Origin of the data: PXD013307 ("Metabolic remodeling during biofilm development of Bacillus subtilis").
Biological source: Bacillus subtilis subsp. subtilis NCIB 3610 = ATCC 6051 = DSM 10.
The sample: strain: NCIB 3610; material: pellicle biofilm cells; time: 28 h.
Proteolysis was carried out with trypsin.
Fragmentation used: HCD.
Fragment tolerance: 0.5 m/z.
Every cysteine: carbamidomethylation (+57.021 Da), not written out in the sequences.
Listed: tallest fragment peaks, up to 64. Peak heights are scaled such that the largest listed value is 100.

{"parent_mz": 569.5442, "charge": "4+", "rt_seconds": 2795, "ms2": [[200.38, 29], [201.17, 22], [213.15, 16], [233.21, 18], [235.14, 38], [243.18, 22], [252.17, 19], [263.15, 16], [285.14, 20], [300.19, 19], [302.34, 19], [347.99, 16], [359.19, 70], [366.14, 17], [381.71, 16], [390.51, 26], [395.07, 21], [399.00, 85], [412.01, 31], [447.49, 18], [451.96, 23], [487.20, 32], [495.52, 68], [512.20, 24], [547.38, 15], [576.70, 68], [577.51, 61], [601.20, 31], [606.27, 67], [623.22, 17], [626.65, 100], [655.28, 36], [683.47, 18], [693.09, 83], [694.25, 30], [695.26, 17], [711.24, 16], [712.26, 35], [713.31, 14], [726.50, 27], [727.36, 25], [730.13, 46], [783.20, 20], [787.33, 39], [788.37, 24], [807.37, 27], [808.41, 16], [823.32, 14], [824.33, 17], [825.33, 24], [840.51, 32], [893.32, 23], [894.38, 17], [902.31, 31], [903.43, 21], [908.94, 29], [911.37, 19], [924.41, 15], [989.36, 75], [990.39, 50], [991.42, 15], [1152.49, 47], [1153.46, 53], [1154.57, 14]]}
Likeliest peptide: AQLFHNLSIVYSDWNKPDK
Assignment confidence: 99%
Modified residues: none
Formula: C105H155N27O30
Monoisotopic mass: 2274.1433 Da
Protein match: Regulatory protein RapK (rapK, O34930)
Observed mass: 2274.148 Da
What each peak is: 285.14 -> a3+, 359.19 -> y3+, 487.20 -> y4+, 576.70 -> y9++, 601.20 -> y5+, 606.27 -> y15+++, 626.65 -> y10++, 655.28 -> y16+++, 711.24 -> b6+, 726.50 -> y12++, 783.20 -> y13++, 787.33 -> y6+, 788.37 -> y6+ isotope, 807.37 -> b7-NH3+, 808.41 -> b7-NH3+ isotope, 824.33 -> b7+, 893.32 -> b8-H2O+, 902.31 -> y7+, 903.43 -> y7+ isotope, 908.94 -> y15++, 911.37 -> b8+, 989.36 -> y8+, 990.39 -> y8+ isotope, 1152.49 -> y9+